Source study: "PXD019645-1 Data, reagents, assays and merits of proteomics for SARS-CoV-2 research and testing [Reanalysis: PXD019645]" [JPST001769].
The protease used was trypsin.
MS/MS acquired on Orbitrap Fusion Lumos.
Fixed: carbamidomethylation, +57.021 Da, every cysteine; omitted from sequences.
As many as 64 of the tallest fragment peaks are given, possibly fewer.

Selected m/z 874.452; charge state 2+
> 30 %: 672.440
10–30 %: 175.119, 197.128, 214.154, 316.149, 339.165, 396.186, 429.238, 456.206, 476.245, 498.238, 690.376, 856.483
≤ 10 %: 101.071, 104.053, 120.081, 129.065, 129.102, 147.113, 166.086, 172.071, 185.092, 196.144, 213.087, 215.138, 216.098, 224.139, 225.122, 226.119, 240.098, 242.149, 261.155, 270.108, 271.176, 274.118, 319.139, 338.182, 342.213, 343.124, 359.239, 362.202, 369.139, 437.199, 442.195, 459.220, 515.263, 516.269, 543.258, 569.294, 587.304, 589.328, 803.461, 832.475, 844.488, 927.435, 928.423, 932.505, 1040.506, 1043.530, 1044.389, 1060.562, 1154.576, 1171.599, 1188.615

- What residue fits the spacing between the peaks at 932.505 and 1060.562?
  The gap equals 128.057 and corresponds to glutamine (Q), which has a residue mass of 128.059.

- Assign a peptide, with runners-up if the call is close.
  QLNGFQQEITLNTNK
Certainty: 0.99

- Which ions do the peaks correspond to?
  y1 (147.11), y2 (261.16), y3 (362.20), y4 (476.25), y5 (589.33), y6 (690.38), y7 (803.46), y8 (932.51), y9 (1060.56), y10 (1188.62), b2 (242.15), y1-H2O (129.10), y4-NH3 (459.22), y9-NH3 (1043.53), y10-NH3 (1171.60), b2-H2O (224.14), b2-NH3 (225.12), b3-H2O (338.18), b3-NH3 (339.17), b4-NH3 (396.19), b5-NH3 (543.26), b8-H2O (927.44), b9-H2O (1040.51), a1 (101.07), a2 (214.15), int. NGF (319.14), Imm-F (120.08)

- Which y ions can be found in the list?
  y1, y2, y3, y4, y5, y6, y7, y8, y9 and y10.